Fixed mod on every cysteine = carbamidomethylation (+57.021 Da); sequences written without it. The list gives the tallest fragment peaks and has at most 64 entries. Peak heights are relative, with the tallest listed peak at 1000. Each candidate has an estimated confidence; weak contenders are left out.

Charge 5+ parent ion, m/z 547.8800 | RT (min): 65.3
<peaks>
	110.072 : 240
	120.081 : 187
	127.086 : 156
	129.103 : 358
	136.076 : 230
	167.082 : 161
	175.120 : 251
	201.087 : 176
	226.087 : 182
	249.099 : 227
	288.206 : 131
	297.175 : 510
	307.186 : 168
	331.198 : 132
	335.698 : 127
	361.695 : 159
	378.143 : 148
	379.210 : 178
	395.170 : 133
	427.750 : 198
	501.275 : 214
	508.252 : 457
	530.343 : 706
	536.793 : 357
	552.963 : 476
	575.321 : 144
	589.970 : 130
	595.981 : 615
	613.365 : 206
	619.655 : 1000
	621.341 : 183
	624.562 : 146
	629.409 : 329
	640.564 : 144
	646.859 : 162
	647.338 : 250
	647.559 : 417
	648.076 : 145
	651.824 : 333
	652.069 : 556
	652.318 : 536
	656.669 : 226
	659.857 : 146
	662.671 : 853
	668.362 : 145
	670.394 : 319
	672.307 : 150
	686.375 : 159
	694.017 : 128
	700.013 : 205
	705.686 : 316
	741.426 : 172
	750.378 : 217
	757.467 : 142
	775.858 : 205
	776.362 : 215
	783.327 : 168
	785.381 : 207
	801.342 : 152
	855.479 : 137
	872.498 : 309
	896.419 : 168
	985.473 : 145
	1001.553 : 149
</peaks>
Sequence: IQHELEEAEERADIAES[Formyl]QVNKLR
Conf.: good, 90%
Competing matches: n/a
Elemental formula: C114H187N35O43 | Matched intensity: 50% | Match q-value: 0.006
Peak assignments: 110.072 -> H immonium; 175.120 -> y1; 201.087 -> EA internal; 288.206 -> y2; 379.210 -> b3; 395.170 -> QHE internal; 427.750 -> y7-H2O++; 501.275 -> y8++; 508.252 -> b4; 530.343 -> y4; 536.793 -> y9++; 552.963 -> y14+++; 595.981 -> y15+++; 619.655 -> y16+++; 621.341 -> b5; 629.409 -> y5; 662.671 -> y17+++; 686.375 -> y12++; 705.686 -> y18+++; 750.378 -> b6; 757.467 -> y6; 775.858 -> b13++; 776.362 -> b13++ M+1; 855.479 -> y7-NH3; 872.498 -> y7; 1001.553 -> y8

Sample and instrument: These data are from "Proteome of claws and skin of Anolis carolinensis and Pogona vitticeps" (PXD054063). Organisms in this study: Anolis carolinensis and Pogona vitticeps. Conditions of this sample: material: back skin. Proteins were subjected to digestion with trypsin. Precursors were fragmented using HCD; instrument: Orbitrap Exploris 480.